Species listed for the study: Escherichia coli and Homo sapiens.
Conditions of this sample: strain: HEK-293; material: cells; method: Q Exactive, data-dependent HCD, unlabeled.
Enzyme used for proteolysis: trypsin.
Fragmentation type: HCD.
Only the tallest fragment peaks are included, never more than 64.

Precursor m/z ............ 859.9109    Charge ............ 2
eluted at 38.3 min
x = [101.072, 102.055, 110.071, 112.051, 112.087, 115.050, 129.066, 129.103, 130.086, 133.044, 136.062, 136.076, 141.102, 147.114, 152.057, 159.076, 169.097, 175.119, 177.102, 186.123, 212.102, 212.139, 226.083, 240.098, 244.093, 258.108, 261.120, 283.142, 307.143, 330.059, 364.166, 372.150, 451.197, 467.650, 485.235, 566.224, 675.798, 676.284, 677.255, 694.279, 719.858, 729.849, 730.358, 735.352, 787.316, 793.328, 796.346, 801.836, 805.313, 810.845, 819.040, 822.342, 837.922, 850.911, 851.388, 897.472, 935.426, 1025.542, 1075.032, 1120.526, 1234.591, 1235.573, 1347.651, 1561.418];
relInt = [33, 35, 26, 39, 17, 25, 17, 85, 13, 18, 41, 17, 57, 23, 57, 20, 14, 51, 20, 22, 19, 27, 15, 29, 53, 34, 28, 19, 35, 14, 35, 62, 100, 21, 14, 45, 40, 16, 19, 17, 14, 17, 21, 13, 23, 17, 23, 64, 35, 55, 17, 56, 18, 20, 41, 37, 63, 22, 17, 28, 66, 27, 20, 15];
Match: GGEQINK(cam)IQQDSGC(cam)K, probable, 90%
Elemental formula: C68H115N23O27S
Calculated monoisotopic mass: 1717.8053 Da
Matched intensity: 55%
Bond coverage: 13 of 14
Organism: Homo sapiens
Measured neutral mass: 1717.807 Da
Peak annotations: imm. Q = 101.07; imm. E = 102.06; b2 = 115.05; y1-H2O = 129.10; y1-NH3 = 130.09; imm. C(cam) = 133.04; y1 = 147.11; b3-H2O = 226.08; int. EQ-H2O = 240.10; b3 = 244.09; int. EQ = 258.11; y2 = 307.14; y3 = 364.17; b4 = 372.15; y4 = 451.20; b5 = 485.24; y5 = 566.22; y6-NH3 = 677.26; y6 = 694.28; y12-NH3++ = 729.85; y7-NH3 = 805.31; y7 = 822.34; parent-H2O++ = 850.91; parent-NH3++ = 851.39; b8 = 897.47; y8 = 935.43; b9 = 1025.54; y9 = 1120.53; y10 = 1234.59; y11 = 1347.65